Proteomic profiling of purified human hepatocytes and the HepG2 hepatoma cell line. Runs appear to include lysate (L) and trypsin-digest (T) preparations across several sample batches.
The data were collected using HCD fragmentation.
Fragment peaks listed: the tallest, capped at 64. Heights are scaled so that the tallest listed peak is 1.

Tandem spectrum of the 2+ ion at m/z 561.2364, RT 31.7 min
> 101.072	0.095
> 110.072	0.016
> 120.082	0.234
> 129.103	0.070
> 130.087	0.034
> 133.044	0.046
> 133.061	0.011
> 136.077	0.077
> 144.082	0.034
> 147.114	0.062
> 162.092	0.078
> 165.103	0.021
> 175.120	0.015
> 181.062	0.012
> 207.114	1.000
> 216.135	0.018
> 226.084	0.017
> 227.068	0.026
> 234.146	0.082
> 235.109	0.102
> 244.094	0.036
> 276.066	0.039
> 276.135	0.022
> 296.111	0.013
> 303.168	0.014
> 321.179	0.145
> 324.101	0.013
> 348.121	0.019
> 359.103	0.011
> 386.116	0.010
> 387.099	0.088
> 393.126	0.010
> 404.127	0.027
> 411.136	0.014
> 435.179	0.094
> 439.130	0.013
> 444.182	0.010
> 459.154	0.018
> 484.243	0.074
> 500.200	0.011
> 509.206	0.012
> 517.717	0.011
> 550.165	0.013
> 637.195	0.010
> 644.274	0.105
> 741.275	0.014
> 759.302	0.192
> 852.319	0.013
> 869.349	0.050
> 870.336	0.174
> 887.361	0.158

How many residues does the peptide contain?
Peptide length = 9 residues.

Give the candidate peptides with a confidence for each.
  SFQDC(+57.02)YSSK [0.99]

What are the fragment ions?
- 207.114: a2
- 120.082: immonium F
- 759.302: y6
- 870.336: y7-NH3
- 887.361: y7
- 321.179: y3
- 644.274: y5
- 235.109: b2
- 101.072: immonium Q
- 435.179: y7-H2O(2+)
- 234.146: y2
- 136.077: immonium Y
- 484.243: y4
- 129.103: y1-H2O
- 147.114: y1
- 869.349: y7-H2O
- 133.044: immonium C(cam)
- 276.066: internal-DC(+57.02)
- 244.094: internal-QD
- 130.087: y1-NH3
- 404.127: internal-QDC(+57.02)
- 276.135: internal-FQ
- 216.135: y2-H2O
- 411.136: internal-C(+57.02)YS
- 303.168: y3-H2O
- 439.130: internal-DC(+57.02)Y
- 324.101: internal-C(+57.02)Y
- 509.206: y8-NH3(2+)
- 517.717: y8(2+)
- 393.126: internal-C(+57.02)YS-H2O
- 444.182: y7(2+)

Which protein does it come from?
Enoyl-CoA hydratase, mitochondrial (ECHS1, P30084), residues 107 to 115.